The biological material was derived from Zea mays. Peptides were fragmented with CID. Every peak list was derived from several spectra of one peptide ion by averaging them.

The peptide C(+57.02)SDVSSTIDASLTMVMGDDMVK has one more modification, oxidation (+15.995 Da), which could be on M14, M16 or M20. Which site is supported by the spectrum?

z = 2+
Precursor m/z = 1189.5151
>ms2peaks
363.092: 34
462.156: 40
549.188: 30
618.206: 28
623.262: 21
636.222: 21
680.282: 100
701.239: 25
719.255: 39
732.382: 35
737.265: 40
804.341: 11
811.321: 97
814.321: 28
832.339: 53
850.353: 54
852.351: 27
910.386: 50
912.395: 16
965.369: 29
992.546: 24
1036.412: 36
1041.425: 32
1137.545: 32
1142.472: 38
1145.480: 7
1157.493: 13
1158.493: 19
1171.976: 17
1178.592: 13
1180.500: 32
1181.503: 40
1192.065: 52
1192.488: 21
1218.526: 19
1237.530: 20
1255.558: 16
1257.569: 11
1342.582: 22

C(+57.02)SDVSSTIDASLTMVMGDDM(+15.99)VK, with M20 as the site. M20, not M16, is consistent with y5 at 623.262 and y6 at 680.282. For y6 at 680.282, y7 at 811.321 and y8 at 910.386, M20 gives a match and placement on M14 gives none.

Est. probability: 98%
Peaks accounted for:
680.28  y6
811.32  y7
850.35  b8
832.34  b8-18
910.39  y8
737.27  b7
462.16  b4
719.26  b7-18
1142.47  y10
1036.41  b10
363.09  b3
1041.43  y9
1180.50  precursor-18(2+)
549.19  b5
965.37  b9
618.21  b6-18
1342.58  y12
636.22  b6
623.26  y5
1237.53  y11-18
1218.53  b12-18
1255.56  y11
1157.49  precursor-64(2+)